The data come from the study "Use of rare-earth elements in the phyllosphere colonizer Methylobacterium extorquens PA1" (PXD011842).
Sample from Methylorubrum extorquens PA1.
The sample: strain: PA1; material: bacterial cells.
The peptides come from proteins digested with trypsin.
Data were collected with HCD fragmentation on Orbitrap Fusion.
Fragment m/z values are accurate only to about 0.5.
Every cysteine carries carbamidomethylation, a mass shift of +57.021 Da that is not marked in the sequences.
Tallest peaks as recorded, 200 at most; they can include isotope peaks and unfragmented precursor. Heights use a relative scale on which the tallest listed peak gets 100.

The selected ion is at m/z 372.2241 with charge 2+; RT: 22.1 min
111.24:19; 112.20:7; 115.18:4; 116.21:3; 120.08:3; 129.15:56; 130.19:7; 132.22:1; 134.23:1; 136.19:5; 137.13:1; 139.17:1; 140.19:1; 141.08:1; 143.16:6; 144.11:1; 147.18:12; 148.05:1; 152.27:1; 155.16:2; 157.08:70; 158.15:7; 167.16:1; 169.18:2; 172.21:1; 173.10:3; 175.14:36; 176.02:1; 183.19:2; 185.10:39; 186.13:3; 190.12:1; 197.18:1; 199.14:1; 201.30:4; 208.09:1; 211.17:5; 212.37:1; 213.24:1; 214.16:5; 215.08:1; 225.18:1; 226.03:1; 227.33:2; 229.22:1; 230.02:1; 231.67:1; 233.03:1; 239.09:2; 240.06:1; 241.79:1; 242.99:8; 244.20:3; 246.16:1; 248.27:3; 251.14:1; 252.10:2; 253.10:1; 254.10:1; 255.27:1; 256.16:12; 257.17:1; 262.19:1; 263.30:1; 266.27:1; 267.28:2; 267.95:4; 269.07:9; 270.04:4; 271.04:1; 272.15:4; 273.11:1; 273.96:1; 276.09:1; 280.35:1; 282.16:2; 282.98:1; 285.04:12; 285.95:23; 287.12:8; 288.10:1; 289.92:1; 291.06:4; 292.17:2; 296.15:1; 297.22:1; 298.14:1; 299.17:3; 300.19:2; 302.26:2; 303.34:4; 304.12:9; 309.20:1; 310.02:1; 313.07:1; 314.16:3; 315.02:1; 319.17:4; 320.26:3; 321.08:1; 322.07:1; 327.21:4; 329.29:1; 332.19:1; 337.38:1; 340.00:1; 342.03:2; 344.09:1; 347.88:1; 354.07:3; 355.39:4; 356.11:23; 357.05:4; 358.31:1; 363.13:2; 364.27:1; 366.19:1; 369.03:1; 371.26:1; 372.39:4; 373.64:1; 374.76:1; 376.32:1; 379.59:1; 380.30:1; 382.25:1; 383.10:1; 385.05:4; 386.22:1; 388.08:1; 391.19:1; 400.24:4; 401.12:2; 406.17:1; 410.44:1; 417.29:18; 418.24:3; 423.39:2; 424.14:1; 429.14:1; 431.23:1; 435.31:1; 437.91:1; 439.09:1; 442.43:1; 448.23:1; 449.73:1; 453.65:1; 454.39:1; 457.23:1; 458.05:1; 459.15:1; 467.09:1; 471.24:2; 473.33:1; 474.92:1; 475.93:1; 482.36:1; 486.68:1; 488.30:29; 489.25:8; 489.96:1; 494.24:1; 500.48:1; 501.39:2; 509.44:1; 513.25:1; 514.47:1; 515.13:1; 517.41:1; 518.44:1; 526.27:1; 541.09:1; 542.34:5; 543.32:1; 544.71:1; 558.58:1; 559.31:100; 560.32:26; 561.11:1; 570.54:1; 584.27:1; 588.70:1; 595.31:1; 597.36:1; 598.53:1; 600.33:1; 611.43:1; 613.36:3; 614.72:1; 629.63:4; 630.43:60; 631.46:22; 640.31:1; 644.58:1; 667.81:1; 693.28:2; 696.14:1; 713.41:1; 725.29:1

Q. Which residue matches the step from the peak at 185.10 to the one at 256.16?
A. Between the peaks lies a gap of 71.06, matching alanine (A), for which the residue mass is 71.04.

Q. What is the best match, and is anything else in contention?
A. {"IAAALER": "confident, 98%"}

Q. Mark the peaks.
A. 175.14 y1; 304.12 y2; 417.29 y3; 488.30 y4; 559.31 y5; 630.43 y6; 185.10 b2; 256.16 b3; 327.21 b4; 400.24 y3-NH3; 471.24 y4-NH3; 542.34 y5-NH3; 613.36 y6-NH3; 299.17 a4; 157.08 a2 or y1-H2O; 418.24 y3 M+1; 489.25 y4 M+1; 543.32 y5-NH3 M+1; 560.32 y5 M+1; 631.46 y6 M+1

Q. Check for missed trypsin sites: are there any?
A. None present.

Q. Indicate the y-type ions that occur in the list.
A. y1, y2, y3, y4, y5 and y6.

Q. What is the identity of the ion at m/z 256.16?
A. It is b3 at m/z 256.16: the first 3 residues (IAA), charge 1+.